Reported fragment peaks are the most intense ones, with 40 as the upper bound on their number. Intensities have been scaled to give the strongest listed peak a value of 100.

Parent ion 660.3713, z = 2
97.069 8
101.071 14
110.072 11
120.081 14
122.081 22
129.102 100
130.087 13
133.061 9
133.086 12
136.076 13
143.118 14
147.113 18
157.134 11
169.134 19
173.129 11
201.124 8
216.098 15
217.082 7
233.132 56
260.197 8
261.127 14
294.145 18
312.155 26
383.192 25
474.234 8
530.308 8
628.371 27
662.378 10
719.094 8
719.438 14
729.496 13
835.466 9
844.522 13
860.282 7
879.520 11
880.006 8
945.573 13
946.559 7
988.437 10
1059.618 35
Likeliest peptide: M[Oxidation]INTDLSRILK (secure)
Modifications: oxidation on M1
Molecular formula: C56H102N16O18S
Calculated mass: 1318.7279 Da
Backbone bonds with an ion: 7 of 10
From protein: Large ribosomal subunit protein uL4 (RPL4, P36578)
Residues: 284-294
Protein's organism: Homo sapiens
Observed mass: 1318.728 Da
Residues the ladder does not order: M1-I2, L6-R8
Ion assignments:
| m/z | ion |
|---|---|
| 129.102 | y1-H2O |
| 233.132 | a2 |
| 1059.618 | y9 |
| 628.371 | precursor-CH4SO²⁺ |
| 147.113 | y1 |
| 261.127 | b2 |
| 844.522 | y7 |
| 945.573 | y8 |
| 729.496 | y6 |
| 130.087 | y1-NH3 |
| 474.234 | b8²⁺ |
| 530.308 | y9²⁺ |
| 260.197 | y2 |

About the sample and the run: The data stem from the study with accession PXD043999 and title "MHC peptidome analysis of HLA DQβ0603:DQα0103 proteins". Sample origin: Homo sapiens. HLA class II DQB1*06:03:DQA1*01:03 proteins were purified from two EBV-transformed B cell lines and their bound peptides were identified by LC-MS/MS. The question is which HLA class I derived peptides are presented, in a line strongly reactive to a patient serum versus a weakly reactive one. Recorded for this sample: material: EBV-transformed B cell line, HLA-DQ peptidome. These peptides were analyzed without prior protease digestion. Acquisition: HCD on Q Exactive.